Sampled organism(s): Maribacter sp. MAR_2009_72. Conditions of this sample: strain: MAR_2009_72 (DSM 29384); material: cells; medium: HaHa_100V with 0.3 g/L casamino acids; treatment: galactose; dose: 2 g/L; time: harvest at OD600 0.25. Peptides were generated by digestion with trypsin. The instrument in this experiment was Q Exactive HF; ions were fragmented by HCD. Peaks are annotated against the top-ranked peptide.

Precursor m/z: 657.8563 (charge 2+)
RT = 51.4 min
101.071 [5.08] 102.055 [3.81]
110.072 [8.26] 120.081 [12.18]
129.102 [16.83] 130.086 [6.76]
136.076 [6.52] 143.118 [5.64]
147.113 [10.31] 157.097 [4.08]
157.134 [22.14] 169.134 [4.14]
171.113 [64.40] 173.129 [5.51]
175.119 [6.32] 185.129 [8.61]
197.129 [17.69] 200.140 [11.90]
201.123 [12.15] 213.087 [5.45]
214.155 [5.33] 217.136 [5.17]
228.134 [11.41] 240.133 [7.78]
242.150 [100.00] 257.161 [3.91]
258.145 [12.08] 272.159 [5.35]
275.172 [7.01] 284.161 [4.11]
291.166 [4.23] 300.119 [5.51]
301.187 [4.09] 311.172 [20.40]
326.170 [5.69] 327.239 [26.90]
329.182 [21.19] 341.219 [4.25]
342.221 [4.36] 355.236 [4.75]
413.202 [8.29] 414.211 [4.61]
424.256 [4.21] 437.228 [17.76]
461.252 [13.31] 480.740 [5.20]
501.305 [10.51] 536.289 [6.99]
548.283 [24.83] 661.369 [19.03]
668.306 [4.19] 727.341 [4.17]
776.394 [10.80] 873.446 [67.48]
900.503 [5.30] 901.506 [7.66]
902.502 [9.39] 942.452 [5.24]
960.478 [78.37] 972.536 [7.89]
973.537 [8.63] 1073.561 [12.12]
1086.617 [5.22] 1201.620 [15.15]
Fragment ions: 101.071 Imm-Q, 129.102 y1-H2O, 130.086 y1-NH3, 143.118 a2, 147.113 y1, 157.134 internal AI-CO, 171.113 b2, 173.129 internal IS-CO, 185.129 internal AI, 201.123 internal IS, 213.087 internal PD, 214.155 a3, 242.150 b3, 257.161 y2-H2O, 258.145 y2-NH3, 272.159 internal AIS, 275.172 y2, 300.119 internal SPD, 326.170 internal PDI, 327.239 a4, 329.182 internal GAIS, 355.236 b4, 413.202 internal ISPD, 424.256 b5-H2O, 437.228 y7 2+, 461.252 y3, 480.740 y8 2+, 548.283 y4, 661.369 y5, 727.341 internal PDISWQ, 776.394 y6, 873.446 y7, 960.478 y8, 1073.561 y9, 1201.620 y11
Leading candidate: IGAISPDISWQK
Probability: 0.99
Calculated monoisotopic mass: 1313.6980 Da
Matched intensity: 75%
Backbone bonds with an ion: 11 of 11
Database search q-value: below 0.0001
Precursor neutral mass: 1313.698 Da
Order not fixed by the main ion series: none